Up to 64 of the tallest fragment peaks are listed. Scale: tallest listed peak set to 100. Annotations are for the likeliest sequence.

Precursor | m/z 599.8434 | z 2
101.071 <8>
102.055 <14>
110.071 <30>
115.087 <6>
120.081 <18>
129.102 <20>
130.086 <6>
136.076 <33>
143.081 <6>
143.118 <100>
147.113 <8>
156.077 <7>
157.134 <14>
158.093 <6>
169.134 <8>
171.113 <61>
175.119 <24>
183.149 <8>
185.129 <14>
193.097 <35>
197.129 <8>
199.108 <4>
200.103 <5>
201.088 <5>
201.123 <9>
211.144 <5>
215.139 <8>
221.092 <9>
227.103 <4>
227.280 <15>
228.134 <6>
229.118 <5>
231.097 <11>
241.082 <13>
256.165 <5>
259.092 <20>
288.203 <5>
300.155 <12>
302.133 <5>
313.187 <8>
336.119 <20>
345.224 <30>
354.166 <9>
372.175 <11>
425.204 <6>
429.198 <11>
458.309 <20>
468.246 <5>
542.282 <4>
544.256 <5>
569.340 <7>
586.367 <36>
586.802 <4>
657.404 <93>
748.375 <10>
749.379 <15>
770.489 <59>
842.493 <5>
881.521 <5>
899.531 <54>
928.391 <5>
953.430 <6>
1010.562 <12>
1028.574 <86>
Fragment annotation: y1 +R 175.119, y2 +I 288.203, y3 +G 345.224, y4 +L 458.309, y5 +Q 586.367, y6 +A 657.404, y7 +L 770.489, y8 +E 899.531, y9 +E 1028.574, b2 +AV 171.113, b3 +E 300.155, b4 +E 429.198, b5 +L 542.282, y1-NH3 158.093, y5-NH3 569.340, y8-H2O 881.521, y9-H2O 1010.562, a2 143.118, LA-CO internal 157.134, LA internal 185.129, AQ internal 200.103, VE-CO internal 201.123, VE internal 229.118, EE-CO internal 231.097, EE-H2O internal 241.082, EE internal 259.092, LAQ internal 313.187, EEL-H2O internal 354.166, EEL internal 372.175, immonium Q 101.071, immonium E 102.055
Proposed sequence: AVEELAQLGIR
Est. probability: 0.99
PTMs: none
Formula: C52H91N15O17
Calculated mass: 1197.6717 Da
Mass error: +0.4 ppm
Intensity explained: 69%
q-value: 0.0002
Precursor neutral mass: 1197.672 Da
Peptide ends: one end was not made by the enzyme

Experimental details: Enzymatic digestion was performed using trypsin. Method used for fragmentation: HCD.